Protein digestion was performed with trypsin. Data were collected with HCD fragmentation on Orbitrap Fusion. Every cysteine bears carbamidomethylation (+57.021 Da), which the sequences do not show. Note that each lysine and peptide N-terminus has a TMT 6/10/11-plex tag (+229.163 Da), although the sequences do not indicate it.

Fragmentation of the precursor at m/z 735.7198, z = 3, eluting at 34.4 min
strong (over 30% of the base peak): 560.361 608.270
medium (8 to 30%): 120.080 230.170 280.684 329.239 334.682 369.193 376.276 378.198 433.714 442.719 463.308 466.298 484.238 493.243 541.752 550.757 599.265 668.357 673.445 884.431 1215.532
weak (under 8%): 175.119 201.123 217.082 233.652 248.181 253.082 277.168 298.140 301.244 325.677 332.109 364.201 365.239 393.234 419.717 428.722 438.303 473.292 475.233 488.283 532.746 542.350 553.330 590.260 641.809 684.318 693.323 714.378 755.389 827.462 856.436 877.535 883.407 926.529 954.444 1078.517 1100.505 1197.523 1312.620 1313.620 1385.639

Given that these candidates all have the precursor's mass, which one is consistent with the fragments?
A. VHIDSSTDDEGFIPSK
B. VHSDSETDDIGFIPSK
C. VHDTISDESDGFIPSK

B; VHSDSETDDIGFIPSK. Matched b and y ions stand at 11 for A, 24 for B and 11 for C.

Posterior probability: 99%
Fragment assignments:
ion	m/z
y1	376.276
y2	463.308
y3	560.361
y3++	280.684
y4	673.445
y6	877.535
b1	329.239
b2	466.298
b2++	233.652
b3	553.330
b3++	277.168
b4	668.357
b4++	334.682
b5	755.389
b5++	378.198
b6	884.431
b6++	442.719
b7++	493.243
b8	1100.505
b8++	550.757
b9	1215.532
b9++	608.270
b11	1385.639
b11++	693.323
y3-H2O	542.350
b4-H2O++	325.677
b5-H2O++	369.193
b6-H2O++	433.714
b7-H2O++	484.238
b8-H2O++	541.752
b9-H2O	1197.523
b9-H2O++	599.265
b11-H2O++	684.318
a1	301.244
a2	438.303
a6	856.436
int SE	217.082
int DSE	332.109
F immonium	120.080
intact tag	230.170